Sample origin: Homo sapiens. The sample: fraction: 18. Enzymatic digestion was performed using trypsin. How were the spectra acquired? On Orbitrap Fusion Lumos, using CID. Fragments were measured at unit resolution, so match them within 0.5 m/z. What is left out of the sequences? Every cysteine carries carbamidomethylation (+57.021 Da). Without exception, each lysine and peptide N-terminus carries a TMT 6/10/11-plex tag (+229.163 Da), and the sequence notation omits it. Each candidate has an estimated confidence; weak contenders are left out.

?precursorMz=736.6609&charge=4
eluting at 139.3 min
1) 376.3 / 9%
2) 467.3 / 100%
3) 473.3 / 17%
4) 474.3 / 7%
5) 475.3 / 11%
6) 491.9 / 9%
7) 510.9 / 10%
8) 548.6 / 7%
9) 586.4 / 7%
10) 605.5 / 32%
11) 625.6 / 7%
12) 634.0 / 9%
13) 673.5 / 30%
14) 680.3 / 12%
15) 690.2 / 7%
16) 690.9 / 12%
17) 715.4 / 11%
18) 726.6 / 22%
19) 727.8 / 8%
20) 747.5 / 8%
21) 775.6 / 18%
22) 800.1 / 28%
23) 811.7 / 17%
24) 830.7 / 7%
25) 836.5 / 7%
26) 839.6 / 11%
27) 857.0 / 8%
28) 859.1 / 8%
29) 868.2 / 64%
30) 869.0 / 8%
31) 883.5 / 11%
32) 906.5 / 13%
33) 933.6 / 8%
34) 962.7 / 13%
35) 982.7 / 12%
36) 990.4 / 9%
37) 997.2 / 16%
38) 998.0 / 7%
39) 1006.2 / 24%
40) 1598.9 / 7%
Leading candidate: LAADPSVVNLGQGFPDISPPTYVK - 0.90
Modifications: only the fixed ones; Elemental formula: C130[13C]8H217N29[15N]2O39; Theoretical neutral mass: 2942.6159 Da; Precursor error: -0.5 ppm; Explained intensity: 74%; Cleavages seen: 12 of 23; Protein: Kynurenine--oxoglutarate transaminase 3 (KYAT3, Q6YP21); Location: 59-82; Precursor neutral mass: 2942.614 Da
Fragment ions:
376.3,y1
467.3,b3-H2O or y6++
475.3,y2
491.9,b8++
510.9,y7++
605.5,b10++
634.0,b11++
673.5,y10++
726.6,b13++
775.6,y12++
800.1,b14++
830.7,y13-H2O++
836.5,y5
839.6,y13++ or b15-H2O++
859.1,y14-H2O++
868.2,y14++
883.5,b7
933.6,y6
962.7,b17++
982.7,b8
997.2,b18-H2O++
1006.2,b18++
1598.9,b14